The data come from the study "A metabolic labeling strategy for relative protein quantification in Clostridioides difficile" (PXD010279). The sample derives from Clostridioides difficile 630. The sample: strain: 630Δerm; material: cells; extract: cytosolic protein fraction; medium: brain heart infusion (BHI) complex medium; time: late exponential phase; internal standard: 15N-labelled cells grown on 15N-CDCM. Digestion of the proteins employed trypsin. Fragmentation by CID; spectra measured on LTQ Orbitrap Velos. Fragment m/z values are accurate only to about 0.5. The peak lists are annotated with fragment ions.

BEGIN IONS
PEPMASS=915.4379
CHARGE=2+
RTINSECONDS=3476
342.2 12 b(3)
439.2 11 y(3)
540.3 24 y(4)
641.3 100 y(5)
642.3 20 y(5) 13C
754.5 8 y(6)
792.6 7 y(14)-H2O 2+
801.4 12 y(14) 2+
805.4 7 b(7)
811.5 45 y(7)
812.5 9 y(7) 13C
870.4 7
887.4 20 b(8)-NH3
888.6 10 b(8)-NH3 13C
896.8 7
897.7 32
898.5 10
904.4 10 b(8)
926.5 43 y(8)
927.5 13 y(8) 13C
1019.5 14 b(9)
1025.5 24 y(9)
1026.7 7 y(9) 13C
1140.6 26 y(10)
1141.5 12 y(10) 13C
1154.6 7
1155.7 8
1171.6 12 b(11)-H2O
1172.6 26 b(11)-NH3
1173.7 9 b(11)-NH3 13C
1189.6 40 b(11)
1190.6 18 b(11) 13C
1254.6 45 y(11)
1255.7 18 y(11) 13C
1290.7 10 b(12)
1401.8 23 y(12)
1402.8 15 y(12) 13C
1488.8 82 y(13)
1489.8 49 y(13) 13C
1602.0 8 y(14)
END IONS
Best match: NNISFNDVDGITTYTR
How sure: secure, 99%
Calculated monoisotopic mass: 1828.8592 Da; Precursor error: +1.1 ppm; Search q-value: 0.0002; Protein: Rna-binding protein (CD630_13110, W8W0T8); Protein positions: 228-243; Observed mass: 1828.861 Da